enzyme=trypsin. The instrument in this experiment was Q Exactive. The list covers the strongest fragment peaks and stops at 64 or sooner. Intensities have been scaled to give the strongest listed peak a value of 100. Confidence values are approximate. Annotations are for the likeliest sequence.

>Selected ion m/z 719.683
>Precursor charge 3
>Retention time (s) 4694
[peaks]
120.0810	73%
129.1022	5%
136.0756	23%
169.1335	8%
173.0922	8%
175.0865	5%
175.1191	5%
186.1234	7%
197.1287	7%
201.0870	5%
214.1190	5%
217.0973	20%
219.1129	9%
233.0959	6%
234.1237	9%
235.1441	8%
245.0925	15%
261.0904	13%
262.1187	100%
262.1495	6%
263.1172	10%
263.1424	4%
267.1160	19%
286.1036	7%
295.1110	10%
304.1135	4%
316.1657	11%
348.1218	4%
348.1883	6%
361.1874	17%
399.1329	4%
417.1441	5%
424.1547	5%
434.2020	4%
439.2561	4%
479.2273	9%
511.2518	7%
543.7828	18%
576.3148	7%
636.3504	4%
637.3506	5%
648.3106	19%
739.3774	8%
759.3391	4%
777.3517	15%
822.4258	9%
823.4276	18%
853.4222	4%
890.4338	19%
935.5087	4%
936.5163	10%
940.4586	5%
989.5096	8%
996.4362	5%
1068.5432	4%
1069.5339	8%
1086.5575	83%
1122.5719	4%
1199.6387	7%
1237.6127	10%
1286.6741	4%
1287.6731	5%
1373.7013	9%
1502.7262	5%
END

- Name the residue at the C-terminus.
  Lysine (K).

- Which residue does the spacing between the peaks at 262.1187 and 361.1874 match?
  It works out to 99.0687, which fits valine (V) (residue mass 99.0684).

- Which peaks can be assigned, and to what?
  [(262.12, "b2"), (1086.56, "y9"), (120.08, "immonium F"), (136.08, "immonium Y"), (267.12, "YM-CO internal"), (890.43, "y7"), (648.31, "y5"), (543.78, "y9^2"), (361.19, "b3"), (245.09, "b2-NH3"), (777.35, "y6"), (261.09, "ME internal"), (295.11, "YM internal"), (234.12, "a2"), (1373.70, "y12"), (739.38, "PVIEHY internal"), (989.51, "y8"), (169.13, "PV-CO internal"), (1069.53, "y9-NH3"), (576.31, "PVIEH internal"), (186.12, "NV-CO internal"), (286.10, "ESS-H2O internal"), (1199.64, "y10"), (511.25, "y4"), (197.13, "PV internal"), (233.10, "ME-CO internal"), (348.19, "y3"), (214.12, "NV internal"), (1287.67, "y11 13C"), (129.10, "y1-H2O"), (424.15, "YME internal"), (1286.67, "y11"), (1068.54, "y9-H2O"), (348.12, "MES internal"), (759.34, "y6-H2O"), (304.11, "ESS internal"), (439.26, "PVIE internal")]

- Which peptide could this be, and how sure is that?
  * FNVYMESSLPVIEHYNSK - 99%

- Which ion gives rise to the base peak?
  m/z: 262.1187 | Ion: b2 | Description: the first 2 residues (FN), charge 1+